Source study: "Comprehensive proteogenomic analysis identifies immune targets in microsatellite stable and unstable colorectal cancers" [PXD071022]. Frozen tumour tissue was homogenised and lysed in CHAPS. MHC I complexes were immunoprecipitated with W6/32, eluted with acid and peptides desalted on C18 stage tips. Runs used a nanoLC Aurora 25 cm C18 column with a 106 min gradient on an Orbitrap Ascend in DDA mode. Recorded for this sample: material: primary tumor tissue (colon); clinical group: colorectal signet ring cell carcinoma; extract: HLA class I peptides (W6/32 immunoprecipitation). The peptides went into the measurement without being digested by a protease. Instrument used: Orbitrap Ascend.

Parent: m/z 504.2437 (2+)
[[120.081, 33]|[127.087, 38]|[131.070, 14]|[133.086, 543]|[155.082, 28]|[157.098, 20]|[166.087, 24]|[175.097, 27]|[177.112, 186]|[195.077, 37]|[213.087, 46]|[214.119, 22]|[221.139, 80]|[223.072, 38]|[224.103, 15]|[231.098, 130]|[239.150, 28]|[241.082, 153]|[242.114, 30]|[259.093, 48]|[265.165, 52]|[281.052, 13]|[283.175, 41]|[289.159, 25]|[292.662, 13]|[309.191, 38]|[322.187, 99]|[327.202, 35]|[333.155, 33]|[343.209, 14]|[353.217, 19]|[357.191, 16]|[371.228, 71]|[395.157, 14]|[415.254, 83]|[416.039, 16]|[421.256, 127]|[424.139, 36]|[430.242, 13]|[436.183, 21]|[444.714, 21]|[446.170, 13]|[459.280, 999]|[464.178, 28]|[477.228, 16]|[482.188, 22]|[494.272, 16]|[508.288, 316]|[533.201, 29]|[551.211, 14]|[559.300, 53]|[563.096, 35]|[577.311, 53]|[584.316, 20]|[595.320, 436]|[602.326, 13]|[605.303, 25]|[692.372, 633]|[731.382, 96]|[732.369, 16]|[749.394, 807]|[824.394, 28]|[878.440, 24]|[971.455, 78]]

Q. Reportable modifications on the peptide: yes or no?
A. Negative.

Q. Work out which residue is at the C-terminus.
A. F, that is, phenylalanine.

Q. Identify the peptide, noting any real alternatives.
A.
1. EEGPSSVRF, probability 0.99

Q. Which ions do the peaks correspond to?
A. 120.081 [immonium F], 127.087 [int GP-CO], 155.082 [int GP], 166.087 [y1], 224.103 [int GPS-H2O], 231.098 [a2], 241.082 [b2-H2O], 242.114 [int GPS], 259.093 [b2], 289.159 [y5-H2O++], 322.187 [y2], 343.209 [int SVR], 395.157 [b4-H2O], 421.256 [y3], 430.242 [int SSVR], 482.188 [b5-H2O], 508.288 [y4], 577.311 [y5-H2O], 595.320 [y5], 692.372 [y6], 731.382 [y7-H2O], 732.369 [y7-NH3], 749.394 [y7], 824.394 [b8-H2O], 878.440 [y8]